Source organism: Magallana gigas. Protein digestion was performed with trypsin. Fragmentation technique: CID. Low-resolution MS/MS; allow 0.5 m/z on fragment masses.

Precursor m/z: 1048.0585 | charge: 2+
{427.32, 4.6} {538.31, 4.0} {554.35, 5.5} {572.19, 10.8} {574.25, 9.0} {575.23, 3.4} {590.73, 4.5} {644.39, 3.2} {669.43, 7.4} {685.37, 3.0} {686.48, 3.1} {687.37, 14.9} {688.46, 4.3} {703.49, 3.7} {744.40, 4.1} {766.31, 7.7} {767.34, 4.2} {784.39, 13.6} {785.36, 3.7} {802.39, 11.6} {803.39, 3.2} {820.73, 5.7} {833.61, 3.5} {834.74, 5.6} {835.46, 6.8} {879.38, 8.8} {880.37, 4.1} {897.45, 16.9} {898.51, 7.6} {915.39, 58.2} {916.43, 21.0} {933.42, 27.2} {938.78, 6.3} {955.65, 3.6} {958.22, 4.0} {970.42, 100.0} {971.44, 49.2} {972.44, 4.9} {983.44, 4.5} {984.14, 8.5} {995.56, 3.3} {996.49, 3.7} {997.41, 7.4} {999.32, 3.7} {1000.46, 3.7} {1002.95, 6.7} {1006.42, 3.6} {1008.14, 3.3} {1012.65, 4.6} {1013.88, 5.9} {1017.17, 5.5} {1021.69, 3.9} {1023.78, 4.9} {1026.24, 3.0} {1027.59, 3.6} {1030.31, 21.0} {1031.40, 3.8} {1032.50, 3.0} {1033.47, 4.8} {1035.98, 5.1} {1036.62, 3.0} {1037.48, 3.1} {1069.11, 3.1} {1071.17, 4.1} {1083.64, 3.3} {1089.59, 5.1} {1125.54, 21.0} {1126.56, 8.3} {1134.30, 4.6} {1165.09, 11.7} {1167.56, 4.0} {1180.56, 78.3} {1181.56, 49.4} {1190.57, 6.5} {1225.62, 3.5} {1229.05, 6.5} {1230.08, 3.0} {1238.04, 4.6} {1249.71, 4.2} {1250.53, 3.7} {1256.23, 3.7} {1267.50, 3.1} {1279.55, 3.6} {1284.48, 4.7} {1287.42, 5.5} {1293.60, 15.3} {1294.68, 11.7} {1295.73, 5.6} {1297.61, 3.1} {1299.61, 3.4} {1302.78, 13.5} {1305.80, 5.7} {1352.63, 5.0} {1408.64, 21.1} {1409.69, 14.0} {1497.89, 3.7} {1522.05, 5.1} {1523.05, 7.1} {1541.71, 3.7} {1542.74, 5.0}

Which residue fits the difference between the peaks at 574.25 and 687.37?
The residue mass of leucine or isoleucine (L/I) is 113.08, which matches the gap of 113.12.

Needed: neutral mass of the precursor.
2094.102 Da, obtained as 2 × (m/z − 1.00728).

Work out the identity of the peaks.
b(5) = 574.25, b(5) iso1 = 575.23, b(6) = 687.37, b(6) iso1 = 688.46, y(6) = 744.40, b(7)-H2O = 784.39, b(7)-H2O iso1 = 785.36, b(7) = 802.39, b(7) iso1 = 803.39, b(8)-H2O = 897.45, b(8)-H2O iso1 = 898.51, b(8) = 915.39, b(8) iso1 = 916.43, y(16) 2+ = 933.42, y(8) = 970.42, y(8) iso1 = 971.44, b(10) = 1125.54, b(10) iso1 = 1126.56, y(10) = 1180.56, y(10) iso1 = 1181.56, y(11) = 1293.60, y(11) iso1 = 1294.68, y(12) = 1408.64, y(12) iso1 = 1409.69

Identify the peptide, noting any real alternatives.
(+42.01)-STPVFIDLPIPEQAQELR
Probability: 0.99

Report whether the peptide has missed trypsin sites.
Missed cleavages: none.

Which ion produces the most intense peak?
m/z 970.42 is assigned as y(8), that is, the last 8 residues (PEQAQELR), charge 1+.